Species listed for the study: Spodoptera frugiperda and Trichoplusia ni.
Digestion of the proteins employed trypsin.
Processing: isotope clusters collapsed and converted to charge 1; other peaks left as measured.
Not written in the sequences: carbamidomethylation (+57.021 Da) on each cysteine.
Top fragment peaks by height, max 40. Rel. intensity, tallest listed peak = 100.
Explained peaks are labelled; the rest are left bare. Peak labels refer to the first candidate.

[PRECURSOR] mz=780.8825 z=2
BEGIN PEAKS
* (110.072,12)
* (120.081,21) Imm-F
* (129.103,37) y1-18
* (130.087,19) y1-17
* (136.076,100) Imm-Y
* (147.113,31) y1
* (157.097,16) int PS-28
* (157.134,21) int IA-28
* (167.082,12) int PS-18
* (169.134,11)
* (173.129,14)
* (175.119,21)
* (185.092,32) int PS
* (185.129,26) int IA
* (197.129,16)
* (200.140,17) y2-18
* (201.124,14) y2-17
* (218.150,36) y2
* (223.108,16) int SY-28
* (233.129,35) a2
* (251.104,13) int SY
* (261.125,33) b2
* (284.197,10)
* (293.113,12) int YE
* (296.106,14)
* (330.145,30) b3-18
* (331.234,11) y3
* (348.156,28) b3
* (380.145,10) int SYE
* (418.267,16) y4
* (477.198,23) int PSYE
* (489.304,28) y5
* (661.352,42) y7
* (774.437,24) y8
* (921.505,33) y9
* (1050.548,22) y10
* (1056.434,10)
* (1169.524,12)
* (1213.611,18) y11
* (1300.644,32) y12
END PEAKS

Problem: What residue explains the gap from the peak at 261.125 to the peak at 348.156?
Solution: The observed gap, 87.031, agrees with the residue mass of serine (S), 87.032.

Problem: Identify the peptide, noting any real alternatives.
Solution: {"YPSYEFLGDASIAK": "99%"}

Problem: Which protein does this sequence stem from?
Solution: Alpha-(1,6)-fucosyltransferase isoform X1 (LOC118267390, A0A9R0DN98, Spodoptera frugiperda), residues 428 to 441; it is shared, with other genes numbering 2.